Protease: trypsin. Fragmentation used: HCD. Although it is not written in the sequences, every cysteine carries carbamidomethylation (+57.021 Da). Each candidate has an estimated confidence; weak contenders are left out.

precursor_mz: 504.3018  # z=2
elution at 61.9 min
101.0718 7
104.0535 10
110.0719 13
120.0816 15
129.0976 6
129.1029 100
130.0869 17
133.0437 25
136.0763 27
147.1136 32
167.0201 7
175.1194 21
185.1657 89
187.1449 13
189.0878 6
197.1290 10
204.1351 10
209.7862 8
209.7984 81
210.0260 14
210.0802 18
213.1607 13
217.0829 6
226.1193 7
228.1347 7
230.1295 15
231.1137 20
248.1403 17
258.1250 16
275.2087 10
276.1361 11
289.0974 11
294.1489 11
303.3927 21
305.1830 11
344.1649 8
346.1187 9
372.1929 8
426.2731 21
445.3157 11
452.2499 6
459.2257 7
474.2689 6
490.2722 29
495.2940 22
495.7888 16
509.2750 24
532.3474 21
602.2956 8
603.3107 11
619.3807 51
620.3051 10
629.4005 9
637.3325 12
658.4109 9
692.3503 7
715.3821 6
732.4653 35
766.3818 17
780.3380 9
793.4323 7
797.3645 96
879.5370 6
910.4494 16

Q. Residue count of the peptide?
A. The peptide is 9 residues long.

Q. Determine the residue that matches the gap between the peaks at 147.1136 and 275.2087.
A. Delta = 128.0951; match: lysine (K) (residue mass 128.0950).

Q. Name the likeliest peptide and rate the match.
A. QFISSGLKK 99%

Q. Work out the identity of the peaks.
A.
a1 101.07
immonium F 120.08
y1-H2O 129.10
y1-NH3 130.09
y1 147.11
a2 248.14
b2-H2O 258.13
y2 275.21
b2 276.14
b3-NH3 372.19
y4 445.32
b4-NH3 459.23
precursor-H2O^2+ 495.29
precursor-NH3^2+ 495.79
y5 532.35
b6-H2O 602.30
y6 619.38
b6 620.31
b7-H2O 715.38
y7 732.47
y8 879.54

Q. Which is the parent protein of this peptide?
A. Aconitate hydratase, mitochondrial (mAcon1, Q9VIE8), residues 116 to 124 (other genes whose proteins hold it: 1).

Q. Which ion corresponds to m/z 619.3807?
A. m/z 619.3807, ion y6, the last 6 residues (SSGLKK), charge 1+.